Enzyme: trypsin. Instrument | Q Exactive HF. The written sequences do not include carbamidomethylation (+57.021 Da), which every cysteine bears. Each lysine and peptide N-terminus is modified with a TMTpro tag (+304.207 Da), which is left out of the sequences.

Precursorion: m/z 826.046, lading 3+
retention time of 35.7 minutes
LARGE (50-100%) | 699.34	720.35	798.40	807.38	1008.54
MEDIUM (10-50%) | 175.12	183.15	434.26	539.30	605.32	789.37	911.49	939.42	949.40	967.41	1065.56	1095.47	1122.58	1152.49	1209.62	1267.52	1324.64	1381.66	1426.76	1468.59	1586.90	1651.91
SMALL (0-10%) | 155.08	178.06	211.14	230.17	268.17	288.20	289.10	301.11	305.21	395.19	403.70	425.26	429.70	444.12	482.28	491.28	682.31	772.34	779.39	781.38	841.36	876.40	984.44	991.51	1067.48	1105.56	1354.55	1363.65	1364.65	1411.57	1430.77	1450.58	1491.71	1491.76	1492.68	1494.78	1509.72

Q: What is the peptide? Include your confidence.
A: EGNDSCQGDSGGPLVCGGHLR (prob. 0.99)

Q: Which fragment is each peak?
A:
155.08 internal GP
175.12 y1
183.15 internal PL-28
211.14 internal PL
268.17 internal GPL
288.20 y2
289.10 internal CQ
301.11 internal QGD
305.21 intact tag
425.26 y3
434.26 b1
482.28 y4
491.28 b2
539.30 y5
605.32 b3
682.31 y6-17
699.34 y6
720.35 b4
779.39 a5
781.38 y7-17
789.37 b5-18
798.40 y7
807.38 b5
911.49 y8
939.42 a6
949.40 b6-18
967.41 b6
991.51 y9-17
1008.54 y9
1065.56 y10
1067.48 a7
1095.47 b7
1105.56 y11-17
1122.58 y11
1152.49 b8
1209.62 y12
1267.52 b9
1324.64 y13
1354.55 b10
1363.65 y14-18
1364.65 y14-17
1381.66 y14
1411.57 b11
1450.58 b12-18
1468.59 b12
1491.71 y15-18
1509.72 y15

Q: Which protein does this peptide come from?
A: Kallikrein i (Klk6, A0A1R3UDT9), residues 204 to 224.

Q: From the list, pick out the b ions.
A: b1, b2, b3, b4, b5, b6, b7, b8, b9, b10, b11 and b12.

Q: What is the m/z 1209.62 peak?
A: The peak at m/z 1209.62 is assigned to y12, which represents the last 12 residues (SGGPLVCGGHLR), charge 1+.